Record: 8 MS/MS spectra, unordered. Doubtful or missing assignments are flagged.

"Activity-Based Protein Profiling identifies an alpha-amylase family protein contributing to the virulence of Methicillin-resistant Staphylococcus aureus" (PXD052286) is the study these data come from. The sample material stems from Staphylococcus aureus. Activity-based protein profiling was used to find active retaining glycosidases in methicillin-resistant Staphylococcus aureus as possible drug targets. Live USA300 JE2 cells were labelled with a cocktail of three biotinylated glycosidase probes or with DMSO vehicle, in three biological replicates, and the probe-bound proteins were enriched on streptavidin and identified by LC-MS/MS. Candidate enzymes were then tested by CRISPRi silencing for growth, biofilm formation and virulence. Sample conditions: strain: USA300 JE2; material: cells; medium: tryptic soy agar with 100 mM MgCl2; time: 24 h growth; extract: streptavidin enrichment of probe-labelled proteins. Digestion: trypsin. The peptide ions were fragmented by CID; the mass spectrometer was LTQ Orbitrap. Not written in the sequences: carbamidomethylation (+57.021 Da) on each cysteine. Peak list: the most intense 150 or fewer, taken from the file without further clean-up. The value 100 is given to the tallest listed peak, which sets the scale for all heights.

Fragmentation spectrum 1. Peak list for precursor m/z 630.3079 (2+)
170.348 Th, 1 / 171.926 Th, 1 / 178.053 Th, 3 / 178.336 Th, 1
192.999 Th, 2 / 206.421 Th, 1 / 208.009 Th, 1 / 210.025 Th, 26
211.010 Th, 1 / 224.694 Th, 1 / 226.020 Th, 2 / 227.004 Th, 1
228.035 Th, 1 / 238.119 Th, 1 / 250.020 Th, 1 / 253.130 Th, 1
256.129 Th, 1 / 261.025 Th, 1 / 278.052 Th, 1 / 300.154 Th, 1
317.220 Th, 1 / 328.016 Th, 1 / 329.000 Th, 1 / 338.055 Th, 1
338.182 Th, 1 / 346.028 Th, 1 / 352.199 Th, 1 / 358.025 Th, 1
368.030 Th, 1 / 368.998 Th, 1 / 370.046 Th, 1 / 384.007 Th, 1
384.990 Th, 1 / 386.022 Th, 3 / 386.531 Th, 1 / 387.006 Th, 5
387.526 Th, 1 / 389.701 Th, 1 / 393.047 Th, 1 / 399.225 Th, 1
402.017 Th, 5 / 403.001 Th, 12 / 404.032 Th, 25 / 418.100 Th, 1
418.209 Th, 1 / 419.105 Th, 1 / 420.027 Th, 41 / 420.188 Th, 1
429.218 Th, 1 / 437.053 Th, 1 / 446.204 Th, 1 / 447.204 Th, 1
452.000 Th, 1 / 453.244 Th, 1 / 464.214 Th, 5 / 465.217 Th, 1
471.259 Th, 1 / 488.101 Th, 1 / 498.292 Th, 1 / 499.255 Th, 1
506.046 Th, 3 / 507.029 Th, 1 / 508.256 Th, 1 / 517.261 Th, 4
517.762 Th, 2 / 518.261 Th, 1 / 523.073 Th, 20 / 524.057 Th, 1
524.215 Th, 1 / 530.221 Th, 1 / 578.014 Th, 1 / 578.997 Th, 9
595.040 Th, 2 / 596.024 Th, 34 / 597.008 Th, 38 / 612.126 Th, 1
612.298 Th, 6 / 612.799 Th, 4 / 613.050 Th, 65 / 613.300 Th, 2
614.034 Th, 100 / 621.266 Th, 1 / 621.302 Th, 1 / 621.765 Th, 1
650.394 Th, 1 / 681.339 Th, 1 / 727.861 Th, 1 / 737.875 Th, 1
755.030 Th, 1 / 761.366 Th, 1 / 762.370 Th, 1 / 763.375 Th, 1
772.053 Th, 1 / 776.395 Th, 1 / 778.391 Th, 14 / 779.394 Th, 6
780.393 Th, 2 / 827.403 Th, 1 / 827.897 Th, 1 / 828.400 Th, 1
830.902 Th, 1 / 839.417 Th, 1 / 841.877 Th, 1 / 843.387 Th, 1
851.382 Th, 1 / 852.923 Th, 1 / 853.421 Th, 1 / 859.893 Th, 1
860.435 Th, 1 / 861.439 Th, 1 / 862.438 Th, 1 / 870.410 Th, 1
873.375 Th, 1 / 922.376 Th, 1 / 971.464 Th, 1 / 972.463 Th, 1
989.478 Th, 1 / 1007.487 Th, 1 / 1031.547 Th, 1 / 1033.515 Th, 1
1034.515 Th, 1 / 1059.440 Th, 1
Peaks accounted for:
| m/z | ion |
|---|---|
| 778.391 | y7 |
| 779.394 | y7 iso1 |
| 464.214 | b5-H2O |
| 517.261 | y10^2 |
| 780.393 | y7 iso2 |
| 517.762 | y10^2 iso1 |
| 861.439 | y8-H2O |
| 621.302 | prec-H2O^2 |
| 465.217 | b5-H2O iso1 |
| 253.130 | y2 |
| 518.261 | y10^2 iso2 |
| 508.256 | y10-H2O^2 |
| 1007.487 | b10 |
| 862.438 | y8-H2O iso1 |
| 1033.515 | y10 |
| 1034.515 | y10 iso1 |
| 989.478 | b10-H2O |
| 453.244 | y4 |
| 352.199 | y3 |
| 681.339 | y6 |
| 389.701 | y7^2 |
Sequence: EPPGTPPMTVPH
Conf.: tentative
Observed mass: 1258.601 Da

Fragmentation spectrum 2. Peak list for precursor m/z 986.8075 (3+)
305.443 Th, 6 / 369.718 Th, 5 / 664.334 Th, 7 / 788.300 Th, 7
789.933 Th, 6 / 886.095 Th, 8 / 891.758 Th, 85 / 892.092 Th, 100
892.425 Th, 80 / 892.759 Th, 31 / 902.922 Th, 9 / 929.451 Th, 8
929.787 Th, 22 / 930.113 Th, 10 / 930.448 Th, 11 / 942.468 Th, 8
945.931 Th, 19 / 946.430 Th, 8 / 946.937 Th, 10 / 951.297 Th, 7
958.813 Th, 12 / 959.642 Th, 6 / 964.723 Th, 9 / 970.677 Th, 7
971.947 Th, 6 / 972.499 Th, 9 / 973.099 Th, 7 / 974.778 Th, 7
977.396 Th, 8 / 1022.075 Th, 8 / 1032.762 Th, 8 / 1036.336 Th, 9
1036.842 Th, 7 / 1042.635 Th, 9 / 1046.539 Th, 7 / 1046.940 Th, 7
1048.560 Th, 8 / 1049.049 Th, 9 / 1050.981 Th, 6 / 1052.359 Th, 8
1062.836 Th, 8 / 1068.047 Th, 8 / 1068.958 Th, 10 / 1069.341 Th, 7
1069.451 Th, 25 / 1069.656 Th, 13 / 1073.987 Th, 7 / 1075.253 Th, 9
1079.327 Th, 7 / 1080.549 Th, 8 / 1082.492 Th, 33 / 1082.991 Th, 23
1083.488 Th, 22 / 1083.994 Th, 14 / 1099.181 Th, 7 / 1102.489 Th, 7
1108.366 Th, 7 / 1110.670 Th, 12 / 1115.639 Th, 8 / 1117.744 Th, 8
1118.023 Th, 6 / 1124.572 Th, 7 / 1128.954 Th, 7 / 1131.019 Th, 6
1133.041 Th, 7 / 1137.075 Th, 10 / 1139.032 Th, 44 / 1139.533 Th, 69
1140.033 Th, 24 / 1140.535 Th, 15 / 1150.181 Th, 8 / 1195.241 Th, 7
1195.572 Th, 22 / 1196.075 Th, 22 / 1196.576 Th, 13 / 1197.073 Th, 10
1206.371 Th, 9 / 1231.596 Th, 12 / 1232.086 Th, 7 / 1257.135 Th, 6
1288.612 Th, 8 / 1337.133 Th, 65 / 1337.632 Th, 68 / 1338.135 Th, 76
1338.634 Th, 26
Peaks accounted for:
| m/z | ion |
|---|---|
| 892.092 | y25^3 iso1 |
| 891.758 | y25^3 |
| 892.425 | y25^3 iso2 |
| 1338.135 | y25^2 iso2 |
| 1139.533 | y21^2 iso1 |
| 1337.632 | y25^2 iso1 |
| 1337.133 | y25^2 |
| 1139.032 | y21^2 |
| 1082.492 | y20^2 |
| 892.759 | y25^3 iso3 |
| 1338.634 | y25^2 iso3 |
| 1140.033 | y21^2 iso2 |
| 1082.991 | y20^2 iso1 |
| 1083.488 | y20^2 iso2 |
| 1195.572 | y22^2 |
| 1196.075 | y22^2 iso1 |
| 945.931 | y18^2 |
| 1140.535 | y21^2 iso3 |
| 1083.994 | y20^2 iso3 |
| 1196.576 | y22^2 iso2 |
| 930.448 | y9 iso1 |
| 946.937 | y18^2 iso2 |
| 1197.073 | y22^2 iso3 |
| 946.430 | y18^2 iso1 |
| 929.451 | y9 |
| 1288.612 | y24^2 |
| 664.334 | b7-NH3 |
| 1118.023 | b21-H2O^2 |
Sequence: GNLPDAILCISDEEAIGIM[Oxidation]HSAMDAGIK picked at isotope +1
Conf.: good
Elemental formula: C124H205N33O44S3 | Theoretical neutral mass: 2956.3980 Da | Matched intensity: 66% | Observed mass: 2957.401 Da (M+1 peak)

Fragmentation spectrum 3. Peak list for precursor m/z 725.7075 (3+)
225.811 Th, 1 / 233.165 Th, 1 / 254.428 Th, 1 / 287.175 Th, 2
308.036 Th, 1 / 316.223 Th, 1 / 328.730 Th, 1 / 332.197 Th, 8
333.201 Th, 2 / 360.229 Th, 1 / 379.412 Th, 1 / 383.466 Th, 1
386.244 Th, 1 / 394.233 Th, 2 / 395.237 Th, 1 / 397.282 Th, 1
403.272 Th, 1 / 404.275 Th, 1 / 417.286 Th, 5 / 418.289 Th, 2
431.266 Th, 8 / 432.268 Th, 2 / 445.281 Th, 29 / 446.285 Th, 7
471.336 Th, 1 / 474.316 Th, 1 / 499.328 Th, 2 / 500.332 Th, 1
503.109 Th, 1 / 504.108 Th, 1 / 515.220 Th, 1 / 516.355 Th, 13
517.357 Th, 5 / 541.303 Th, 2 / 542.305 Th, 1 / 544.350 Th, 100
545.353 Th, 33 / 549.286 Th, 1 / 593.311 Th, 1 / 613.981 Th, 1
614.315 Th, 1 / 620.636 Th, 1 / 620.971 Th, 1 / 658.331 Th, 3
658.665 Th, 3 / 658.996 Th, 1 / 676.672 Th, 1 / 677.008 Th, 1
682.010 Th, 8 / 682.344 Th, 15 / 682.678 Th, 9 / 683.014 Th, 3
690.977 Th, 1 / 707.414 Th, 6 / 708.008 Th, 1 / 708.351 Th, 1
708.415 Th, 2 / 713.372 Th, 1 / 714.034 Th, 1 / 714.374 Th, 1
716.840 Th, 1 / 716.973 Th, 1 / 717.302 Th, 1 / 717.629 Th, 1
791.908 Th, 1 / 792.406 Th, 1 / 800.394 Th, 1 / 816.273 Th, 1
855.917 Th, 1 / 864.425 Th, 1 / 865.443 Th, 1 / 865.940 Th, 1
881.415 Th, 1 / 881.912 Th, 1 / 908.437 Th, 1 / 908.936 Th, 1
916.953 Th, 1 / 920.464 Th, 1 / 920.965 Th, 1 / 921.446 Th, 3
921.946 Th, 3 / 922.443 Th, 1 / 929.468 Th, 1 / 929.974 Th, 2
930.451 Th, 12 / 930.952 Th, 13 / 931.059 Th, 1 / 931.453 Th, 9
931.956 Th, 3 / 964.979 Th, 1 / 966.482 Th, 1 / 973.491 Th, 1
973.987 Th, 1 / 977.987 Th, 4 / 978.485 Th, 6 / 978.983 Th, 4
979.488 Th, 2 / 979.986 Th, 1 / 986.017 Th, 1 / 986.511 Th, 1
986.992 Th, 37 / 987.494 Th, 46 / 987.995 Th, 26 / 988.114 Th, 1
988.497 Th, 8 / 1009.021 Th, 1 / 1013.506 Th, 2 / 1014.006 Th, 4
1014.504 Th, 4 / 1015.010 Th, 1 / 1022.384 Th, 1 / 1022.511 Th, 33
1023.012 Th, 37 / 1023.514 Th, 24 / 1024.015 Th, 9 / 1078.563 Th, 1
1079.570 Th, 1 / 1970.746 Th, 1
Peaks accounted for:
| m/z | ion |
|---|---|
| 987.494 | b18^2 iso1 |
| 986.992 | b18^2 |
| 1023.012 | b19^2 iso1 |
| 1022.511 | b19^2 |
| 987.995 | b18^2 iso2 |
| 1023.514 | b19^2 iso2 |
| 930.952 | b17^2 iso1 |
| 930.451 | b17^2 |
| 931.453 | b17^2 iso2 |
| 1024.015 | b19^2 iso3 |
| 988.497 | b18^2 iso3 |
| 978.485 | b18-NH3^2 |
| 1014.006 | b19-NH3^2 |
| 1014.504 | b19-NH3^2 iso1 |
| 977.987 | b18-H2O^2 |
| 978.983 | b18-NH3^2 iso1 |
| 931.956 | b17^2 iso3 |
| 921.446 | b17-H2O^2 |
| 921.946 | b17-H2O^2 iso1 |
| 1013.506 | b19-H2O^2 |
| 979.488 | b18-NH3^2 iso2 |
| 929.974 | y17^2 iso1 |
| 593.311 | b5 |
| 1015.010 | b19-NH3^2 iso2 |
| 865.443 | y16^2 |
| 922.443 | b17-H2O^2 iso2 |
| 929.468 | y17^2 |
| 920.965 | y17-H2O^2 iso1 |
| 397.282 | y4-H2O |
| 865.940 | y16^2 iso1 |
| 920.464 | y17-H2O^2 |
| 316.223 | y3 |
| 792.406 | y15^2 iso1 |
| 791.908 | y15^2 |
| 549.286 | y10^2 |
| 986.511 | y18^2 iso1 |
| 1078.563 | b10 |
| 966.482 | y9-NH3 |
| 986.017 | y18^2 |
| 979.986 | b18-NH3^2 iso3 |
| 1079.570 | b10 iso1 |
Sequence: GFIQFGTEVVNSQDHTVIAL
Conf.: good
Elemental formula: C98H151N25O31 | Theoretical neutral mass: 2174.1008 Da | Precursor mass error: -0.1 ppm | Matched intensity: 50% | Observed mass: 2174.101 Da | Specificity: one end was not made by the enzyme

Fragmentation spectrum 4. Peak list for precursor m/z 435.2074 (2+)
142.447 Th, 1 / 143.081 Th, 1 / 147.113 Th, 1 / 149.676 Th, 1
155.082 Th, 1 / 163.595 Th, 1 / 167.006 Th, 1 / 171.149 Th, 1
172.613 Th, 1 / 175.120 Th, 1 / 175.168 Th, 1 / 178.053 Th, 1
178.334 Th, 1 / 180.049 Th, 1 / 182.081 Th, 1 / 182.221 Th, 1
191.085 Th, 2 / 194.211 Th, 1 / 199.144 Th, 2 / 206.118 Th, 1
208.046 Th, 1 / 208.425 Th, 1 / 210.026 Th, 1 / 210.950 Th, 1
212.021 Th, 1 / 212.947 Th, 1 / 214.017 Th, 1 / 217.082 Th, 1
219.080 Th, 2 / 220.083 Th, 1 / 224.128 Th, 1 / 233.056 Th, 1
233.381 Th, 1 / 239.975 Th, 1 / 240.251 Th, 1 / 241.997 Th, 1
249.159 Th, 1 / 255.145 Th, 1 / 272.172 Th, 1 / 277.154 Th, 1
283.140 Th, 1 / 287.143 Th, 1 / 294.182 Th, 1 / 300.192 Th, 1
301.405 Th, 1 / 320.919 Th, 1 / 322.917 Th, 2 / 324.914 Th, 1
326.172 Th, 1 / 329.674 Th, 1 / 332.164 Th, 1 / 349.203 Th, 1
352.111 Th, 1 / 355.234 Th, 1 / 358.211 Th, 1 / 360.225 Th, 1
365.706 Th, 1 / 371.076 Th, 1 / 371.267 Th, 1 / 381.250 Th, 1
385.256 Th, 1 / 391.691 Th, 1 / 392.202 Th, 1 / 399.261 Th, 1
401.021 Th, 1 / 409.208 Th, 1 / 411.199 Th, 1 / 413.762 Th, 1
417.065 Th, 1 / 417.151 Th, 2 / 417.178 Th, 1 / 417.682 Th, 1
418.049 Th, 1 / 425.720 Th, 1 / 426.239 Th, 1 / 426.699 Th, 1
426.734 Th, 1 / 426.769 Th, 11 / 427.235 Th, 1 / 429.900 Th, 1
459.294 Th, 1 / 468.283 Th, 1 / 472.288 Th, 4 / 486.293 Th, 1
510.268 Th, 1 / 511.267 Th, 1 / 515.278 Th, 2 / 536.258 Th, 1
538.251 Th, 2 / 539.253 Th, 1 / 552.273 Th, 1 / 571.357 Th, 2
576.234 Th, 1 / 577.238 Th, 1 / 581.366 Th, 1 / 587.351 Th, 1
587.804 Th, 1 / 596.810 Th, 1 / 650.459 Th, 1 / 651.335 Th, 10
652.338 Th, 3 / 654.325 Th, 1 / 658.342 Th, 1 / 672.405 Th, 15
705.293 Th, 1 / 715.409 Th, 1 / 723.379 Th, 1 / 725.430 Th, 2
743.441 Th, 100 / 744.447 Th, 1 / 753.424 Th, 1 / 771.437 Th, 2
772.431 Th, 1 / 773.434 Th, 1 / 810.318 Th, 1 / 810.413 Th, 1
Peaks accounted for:
| m/z | ion |
|---|---|
| 651.335 | y5 |
| 652.338 | y5 iso1 |
| 219.080 | b2 |
| 191.085 | a2 |
| 538.251 | y4 |
| 294.182 | y2 |
| 576.234 | b5 |
| 332.164 | b3 |
| 539.253 | y4 iso1 |
| 426.699 | prec-NH3^2 |
| 326.172 | y5^2 |
| 705.293 | b6-H2O |
| 277.154 | y2-NH3 |
| 409.208 | y3 |
| 577.238 | b5 iso1 |
| 220.083 | b2 iso1 |
| 391.691 | y6^2 |
| 147.113 | y1 |
Sequence: SMIEDFK
Conf.: tentative
Observed mass: 868.400 Da

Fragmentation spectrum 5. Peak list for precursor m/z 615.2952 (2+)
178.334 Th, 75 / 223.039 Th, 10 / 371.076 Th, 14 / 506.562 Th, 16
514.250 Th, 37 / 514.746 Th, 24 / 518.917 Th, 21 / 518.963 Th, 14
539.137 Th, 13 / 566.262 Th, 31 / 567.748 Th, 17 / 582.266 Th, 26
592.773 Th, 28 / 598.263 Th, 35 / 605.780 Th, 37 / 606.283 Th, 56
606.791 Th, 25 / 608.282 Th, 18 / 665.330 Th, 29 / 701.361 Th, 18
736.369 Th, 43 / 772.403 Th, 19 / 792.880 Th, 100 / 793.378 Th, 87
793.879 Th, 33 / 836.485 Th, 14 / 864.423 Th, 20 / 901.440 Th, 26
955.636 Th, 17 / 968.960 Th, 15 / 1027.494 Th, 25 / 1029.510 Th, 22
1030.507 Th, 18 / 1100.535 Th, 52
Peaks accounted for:
| m/z | ion |
|---|---|
| 736.369 | y8 |
| 514.250 | y10^2 |
| 566.262 | y6 |
| 665.330 | y7 |
| 1027.494 | y10 |
| 864.423 | y9 |
Sequence: TTYQAVSGSGMK
Conf.: good
Elemental formula: C51H84N14O19S | Theoretical neutral mass: 1228.5758 Da | Precursor mass error: +0.0 ppm | Matched intensity: 18% | Observed mass: 1228.576 Da | Specificity: one end was not made by the enzyme

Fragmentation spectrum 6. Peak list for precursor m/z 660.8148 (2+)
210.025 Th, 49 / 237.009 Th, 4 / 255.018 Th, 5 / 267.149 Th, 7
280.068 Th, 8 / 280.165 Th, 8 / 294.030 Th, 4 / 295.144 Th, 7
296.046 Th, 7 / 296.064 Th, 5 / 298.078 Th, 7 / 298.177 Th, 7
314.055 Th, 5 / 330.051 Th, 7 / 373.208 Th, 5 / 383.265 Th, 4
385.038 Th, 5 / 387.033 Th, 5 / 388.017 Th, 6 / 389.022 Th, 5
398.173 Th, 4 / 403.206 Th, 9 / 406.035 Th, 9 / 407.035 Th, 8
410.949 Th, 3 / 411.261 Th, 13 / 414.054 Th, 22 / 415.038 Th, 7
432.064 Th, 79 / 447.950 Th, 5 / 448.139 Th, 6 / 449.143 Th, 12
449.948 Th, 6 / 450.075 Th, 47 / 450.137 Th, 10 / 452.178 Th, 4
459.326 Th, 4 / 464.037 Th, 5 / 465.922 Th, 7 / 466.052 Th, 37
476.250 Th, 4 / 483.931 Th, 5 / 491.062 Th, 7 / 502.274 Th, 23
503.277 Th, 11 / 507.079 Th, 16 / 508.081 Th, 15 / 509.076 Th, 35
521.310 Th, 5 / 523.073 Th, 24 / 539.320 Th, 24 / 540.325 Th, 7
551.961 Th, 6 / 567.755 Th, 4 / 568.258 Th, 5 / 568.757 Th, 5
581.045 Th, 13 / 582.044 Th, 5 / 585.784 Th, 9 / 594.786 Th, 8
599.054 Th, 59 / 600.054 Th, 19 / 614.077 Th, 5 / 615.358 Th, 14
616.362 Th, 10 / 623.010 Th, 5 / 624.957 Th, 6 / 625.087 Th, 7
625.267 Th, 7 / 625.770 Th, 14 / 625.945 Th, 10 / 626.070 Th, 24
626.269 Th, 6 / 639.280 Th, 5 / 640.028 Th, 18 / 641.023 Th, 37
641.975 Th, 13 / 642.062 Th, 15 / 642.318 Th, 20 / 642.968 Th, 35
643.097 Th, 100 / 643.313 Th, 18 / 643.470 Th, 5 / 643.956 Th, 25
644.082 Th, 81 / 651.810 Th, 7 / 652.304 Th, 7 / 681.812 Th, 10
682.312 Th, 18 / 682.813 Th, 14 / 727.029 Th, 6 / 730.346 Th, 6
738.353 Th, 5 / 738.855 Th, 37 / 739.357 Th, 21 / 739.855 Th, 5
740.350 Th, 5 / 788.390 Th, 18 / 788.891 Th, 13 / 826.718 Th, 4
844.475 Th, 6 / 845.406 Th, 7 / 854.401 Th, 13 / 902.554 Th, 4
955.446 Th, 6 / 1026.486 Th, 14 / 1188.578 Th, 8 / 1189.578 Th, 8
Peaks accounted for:
| m/z | ion |
|---|---|
| 1026.486 | y10 |
| 854.401 | y8 |
| 585.784 | b11-H2O^2 |
| 594.786 | b11^2 |
| 1188.578 | b11 |
| 1189.578 | b11 iso1 |
| 295.144 | b2 |
| 651.810 | prec-H2O^2 |
| 267.149 | a2 |
| 652.304 | prec-NH3^2 |
| 955.446 | y9 |
| 639.280 | b6 |
Sequence: FFATGDPTHITN
Conf.: tentative
Observed mass: 1319.615 Da

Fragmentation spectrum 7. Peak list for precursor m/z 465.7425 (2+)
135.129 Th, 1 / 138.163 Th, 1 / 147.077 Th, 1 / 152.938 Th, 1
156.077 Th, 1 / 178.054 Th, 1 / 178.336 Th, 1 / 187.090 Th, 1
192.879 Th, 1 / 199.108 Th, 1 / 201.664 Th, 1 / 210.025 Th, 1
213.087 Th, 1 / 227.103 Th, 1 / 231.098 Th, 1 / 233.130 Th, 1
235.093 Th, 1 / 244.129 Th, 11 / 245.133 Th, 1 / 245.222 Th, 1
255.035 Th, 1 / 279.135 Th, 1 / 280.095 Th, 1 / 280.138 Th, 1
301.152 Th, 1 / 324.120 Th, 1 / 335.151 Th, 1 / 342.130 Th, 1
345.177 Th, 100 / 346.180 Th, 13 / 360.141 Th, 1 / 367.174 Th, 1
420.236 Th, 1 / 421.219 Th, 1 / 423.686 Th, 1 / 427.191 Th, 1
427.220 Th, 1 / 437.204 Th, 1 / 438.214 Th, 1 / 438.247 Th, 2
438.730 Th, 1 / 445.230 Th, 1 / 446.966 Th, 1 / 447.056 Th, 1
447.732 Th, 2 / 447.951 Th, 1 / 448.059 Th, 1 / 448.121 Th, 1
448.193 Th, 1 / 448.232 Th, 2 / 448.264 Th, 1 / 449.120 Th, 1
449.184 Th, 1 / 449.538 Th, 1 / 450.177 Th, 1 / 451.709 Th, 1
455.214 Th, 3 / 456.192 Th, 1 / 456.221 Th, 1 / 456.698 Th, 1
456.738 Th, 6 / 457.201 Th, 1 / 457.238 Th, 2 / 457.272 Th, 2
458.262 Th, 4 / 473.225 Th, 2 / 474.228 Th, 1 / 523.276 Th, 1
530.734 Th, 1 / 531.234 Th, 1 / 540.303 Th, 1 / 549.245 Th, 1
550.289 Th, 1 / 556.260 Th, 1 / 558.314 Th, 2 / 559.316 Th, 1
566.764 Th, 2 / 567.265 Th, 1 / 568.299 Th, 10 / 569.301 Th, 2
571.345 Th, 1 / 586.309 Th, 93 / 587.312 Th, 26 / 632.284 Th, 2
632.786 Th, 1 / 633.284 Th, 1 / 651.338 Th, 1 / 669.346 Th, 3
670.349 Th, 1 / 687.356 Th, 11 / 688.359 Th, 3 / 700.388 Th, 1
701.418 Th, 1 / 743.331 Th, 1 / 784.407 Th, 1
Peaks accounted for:
| m/z | ion |
|---|---|
| 345.177 | y3 |
| 586.309 | b5 |
| 587.312 | b5 iso1 |
| 346.180 | y3 iso1 |
| 244.129 | y2 |
| 687.356 | b6 |
| 568.299 | b5-H2O |
| 456.738 | prec-H2O^2 |
| 458.262 | y4 |
| 455.214 | b4-H2O |
| 669.346 | b6-H2O |
| 688.359 | b6 iso1 |
| 473.225 | b4 |
| 569.301 | b5-H2O iso1 |
| 457.238 | prec-H2O^2 iso1 |
| 558.314 | a5 |
| 245.133 | y2 iso1 |
| 571.345 | y5 |
| 342.130 | b3-H2O |
| 670.349 | b6-H2O iso1 |
| 456.221 | b4-H2O iso1 |
| 147.077 | y1 |
| 474.228 | b4 iso1 |
| 700.388 | y6 |
| 360.141 | b3 |
| 784.407 | b7 |
| 559.316 | a5 iso1 |
| 231.098 | b2 |
| 445.230 | a4 |
| 227.103 | y2-NH3 |
| 213.087 | b2-H2O |
| 199.108 | internal-TP |
Sequence: ETEIITPQ
Conf.: fair
Observed mass: 929.470 Da

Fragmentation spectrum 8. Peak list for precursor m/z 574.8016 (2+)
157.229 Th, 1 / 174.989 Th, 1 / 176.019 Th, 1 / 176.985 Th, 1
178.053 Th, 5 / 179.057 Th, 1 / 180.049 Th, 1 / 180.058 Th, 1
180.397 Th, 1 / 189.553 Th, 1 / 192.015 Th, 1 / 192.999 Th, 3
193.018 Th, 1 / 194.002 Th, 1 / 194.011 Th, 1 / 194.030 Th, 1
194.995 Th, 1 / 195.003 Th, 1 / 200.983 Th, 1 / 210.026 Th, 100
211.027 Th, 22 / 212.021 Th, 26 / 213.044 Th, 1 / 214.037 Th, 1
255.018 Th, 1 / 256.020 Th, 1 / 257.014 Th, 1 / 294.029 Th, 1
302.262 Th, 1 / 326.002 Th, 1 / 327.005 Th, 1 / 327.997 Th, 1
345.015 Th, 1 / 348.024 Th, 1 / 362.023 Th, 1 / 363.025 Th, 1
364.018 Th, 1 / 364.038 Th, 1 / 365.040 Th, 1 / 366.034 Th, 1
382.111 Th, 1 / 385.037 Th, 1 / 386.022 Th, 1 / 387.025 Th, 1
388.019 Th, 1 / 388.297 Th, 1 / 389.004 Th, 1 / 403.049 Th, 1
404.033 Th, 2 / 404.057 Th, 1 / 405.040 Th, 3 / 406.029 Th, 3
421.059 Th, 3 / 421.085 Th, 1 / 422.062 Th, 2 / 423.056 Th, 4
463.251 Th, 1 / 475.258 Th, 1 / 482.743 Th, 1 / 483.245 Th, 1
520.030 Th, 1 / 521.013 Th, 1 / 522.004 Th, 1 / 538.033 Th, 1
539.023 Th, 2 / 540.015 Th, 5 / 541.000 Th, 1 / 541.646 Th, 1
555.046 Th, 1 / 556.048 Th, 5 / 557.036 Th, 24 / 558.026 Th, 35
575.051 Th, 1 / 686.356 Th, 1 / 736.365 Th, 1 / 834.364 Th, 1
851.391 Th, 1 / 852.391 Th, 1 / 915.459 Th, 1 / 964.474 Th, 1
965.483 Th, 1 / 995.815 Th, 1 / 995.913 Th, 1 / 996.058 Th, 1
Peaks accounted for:
| m/z | ion |
|---|---|
| 964.474 | y8 |
| 482.743 | y8^2 |
| 463.251 | y4 |
| 851.391 | y7 |
| 965.483 | y8 iso1 |
| 483.245 | y8^2 iso1 |
| 736.365 | y6 |
| 852.391 | y7 iso1 |
| 686.356 | b6 |
| 915.459 | b8 |
| 834.364 | y7-NH3 |
Sequence: AILDCITQSK
Conf.: tentative
Observed mass: 1147.589 Da